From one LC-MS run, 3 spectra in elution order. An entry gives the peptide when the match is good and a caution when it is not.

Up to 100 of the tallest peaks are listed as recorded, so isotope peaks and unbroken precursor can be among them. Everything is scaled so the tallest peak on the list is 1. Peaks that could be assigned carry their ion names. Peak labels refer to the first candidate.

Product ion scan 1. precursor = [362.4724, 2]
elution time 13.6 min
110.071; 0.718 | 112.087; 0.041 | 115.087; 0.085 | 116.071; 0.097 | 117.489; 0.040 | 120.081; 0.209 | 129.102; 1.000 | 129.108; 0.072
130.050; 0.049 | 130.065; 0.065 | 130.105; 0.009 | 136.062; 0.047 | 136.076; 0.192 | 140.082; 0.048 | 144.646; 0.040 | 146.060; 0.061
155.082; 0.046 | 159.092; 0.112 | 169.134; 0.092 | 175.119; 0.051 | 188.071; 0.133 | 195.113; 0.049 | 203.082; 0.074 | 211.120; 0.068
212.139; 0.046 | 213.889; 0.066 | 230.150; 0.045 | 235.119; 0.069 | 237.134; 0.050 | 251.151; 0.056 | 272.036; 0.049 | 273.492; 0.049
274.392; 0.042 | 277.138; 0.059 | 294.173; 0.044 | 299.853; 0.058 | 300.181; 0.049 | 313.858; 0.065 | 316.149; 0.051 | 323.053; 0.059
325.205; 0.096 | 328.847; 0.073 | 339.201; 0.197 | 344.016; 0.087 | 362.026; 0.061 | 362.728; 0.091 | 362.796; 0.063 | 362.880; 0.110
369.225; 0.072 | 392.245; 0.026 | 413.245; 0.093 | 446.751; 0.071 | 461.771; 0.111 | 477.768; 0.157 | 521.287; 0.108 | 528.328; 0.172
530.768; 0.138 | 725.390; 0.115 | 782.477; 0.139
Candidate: unidentified
Precursor neutral mass: 722.930 Da

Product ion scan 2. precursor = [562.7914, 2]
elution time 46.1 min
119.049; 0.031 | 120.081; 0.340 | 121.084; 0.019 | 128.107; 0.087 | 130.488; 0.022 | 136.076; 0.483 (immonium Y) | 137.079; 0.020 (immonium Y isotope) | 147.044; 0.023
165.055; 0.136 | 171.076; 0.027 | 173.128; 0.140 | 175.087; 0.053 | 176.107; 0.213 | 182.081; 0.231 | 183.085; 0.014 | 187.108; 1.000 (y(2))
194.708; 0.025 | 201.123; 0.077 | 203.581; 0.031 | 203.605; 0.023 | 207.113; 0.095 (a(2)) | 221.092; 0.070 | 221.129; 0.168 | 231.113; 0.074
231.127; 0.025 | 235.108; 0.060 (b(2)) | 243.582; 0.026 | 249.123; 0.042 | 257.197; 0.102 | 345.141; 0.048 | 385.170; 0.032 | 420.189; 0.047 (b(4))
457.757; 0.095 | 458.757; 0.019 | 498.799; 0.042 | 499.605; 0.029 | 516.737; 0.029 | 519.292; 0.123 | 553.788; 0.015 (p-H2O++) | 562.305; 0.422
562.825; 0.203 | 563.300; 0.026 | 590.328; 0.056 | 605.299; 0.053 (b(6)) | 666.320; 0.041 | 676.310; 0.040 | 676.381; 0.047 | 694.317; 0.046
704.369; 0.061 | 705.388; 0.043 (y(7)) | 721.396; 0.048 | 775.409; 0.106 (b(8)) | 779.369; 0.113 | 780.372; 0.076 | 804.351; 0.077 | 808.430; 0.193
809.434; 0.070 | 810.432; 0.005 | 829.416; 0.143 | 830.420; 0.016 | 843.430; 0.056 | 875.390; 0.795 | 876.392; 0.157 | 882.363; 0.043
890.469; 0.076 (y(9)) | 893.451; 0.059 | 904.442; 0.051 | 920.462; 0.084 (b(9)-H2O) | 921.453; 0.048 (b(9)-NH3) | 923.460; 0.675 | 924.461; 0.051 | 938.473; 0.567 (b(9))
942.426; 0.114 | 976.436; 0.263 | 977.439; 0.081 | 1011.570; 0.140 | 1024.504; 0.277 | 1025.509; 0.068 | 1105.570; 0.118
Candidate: YANAKGIGYPA, 0.85
Mods: none
Precursor error: +1.8 ppm
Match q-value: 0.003
Precursor neutral mass: 1123.568 Da
Likely co-fragmented peptide: FTAERSSYY (2+, m/z 562.26): y(1) 182.081, b(2) 249.123, y(2) 345.141, b(7) 779.369, y(6) 804.351, y(7) 875.390, b(8) 942.426, y(8) 976.436

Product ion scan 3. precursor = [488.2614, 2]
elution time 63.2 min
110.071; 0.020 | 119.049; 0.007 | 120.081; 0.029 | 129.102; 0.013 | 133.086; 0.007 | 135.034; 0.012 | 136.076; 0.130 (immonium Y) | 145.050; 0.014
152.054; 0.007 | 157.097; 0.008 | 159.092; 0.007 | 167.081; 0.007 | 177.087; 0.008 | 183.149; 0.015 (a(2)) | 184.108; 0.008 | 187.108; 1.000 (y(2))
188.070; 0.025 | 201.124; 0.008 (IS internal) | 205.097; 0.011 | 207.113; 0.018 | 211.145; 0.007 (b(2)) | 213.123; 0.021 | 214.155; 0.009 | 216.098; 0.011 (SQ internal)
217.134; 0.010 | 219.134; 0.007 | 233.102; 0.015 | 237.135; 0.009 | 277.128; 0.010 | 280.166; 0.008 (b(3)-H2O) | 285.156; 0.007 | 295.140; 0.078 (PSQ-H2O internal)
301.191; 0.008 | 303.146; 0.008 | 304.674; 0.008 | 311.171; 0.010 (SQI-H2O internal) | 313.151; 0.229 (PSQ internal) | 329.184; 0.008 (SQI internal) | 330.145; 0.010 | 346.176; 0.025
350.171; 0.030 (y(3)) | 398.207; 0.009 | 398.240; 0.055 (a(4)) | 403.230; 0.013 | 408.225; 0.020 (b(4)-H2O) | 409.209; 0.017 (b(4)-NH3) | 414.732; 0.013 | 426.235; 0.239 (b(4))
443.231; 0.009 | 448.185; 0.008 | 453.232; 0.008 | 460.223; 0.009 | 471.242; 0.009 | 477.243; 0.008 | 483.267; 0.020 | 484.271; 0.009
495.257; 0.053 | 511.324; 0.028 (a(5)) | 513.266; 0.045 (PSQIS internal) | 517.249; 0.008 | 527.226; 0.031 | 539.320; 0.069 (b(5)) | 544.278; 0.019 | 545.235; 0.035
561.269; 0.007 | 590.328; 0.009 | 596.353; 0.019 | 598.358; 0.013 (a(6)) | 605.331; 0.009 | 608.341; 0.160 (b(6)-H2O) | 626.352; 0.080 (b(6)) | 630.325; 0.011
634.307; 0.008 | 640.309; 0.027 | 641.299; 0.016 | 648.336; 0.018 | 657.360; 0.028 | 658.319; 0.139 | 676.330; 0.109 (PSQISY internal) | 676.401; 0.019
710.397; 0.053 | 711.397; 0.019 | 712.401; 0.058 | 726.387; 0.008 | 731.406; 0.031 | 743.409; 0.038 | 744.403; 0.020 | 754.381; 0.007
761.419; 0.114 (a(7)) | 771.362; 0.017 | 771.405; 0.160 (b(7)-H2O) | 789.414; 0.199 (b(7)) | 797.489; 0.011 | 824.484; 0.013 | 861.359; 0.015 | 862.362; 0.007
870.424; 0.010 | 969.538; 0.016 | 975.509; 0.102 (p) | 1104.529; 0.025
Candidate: IPSQISYPA, 0.80
Precursor neutral mass: 974.508 Da

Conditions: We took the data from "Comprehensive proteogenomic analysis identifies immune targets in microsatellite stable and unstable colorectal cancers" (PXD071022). Sample species: Homo sapiens. Sample conditions: material: primary tumor tissue (colon); clinical group: colorectal adenocarcinoma; extract: HLA class I peptides (W6/32 immunoprecipitation). Take into account that no protease digestion was applied to these peptides. Instrument for these spectra: Orbitrap Ascend.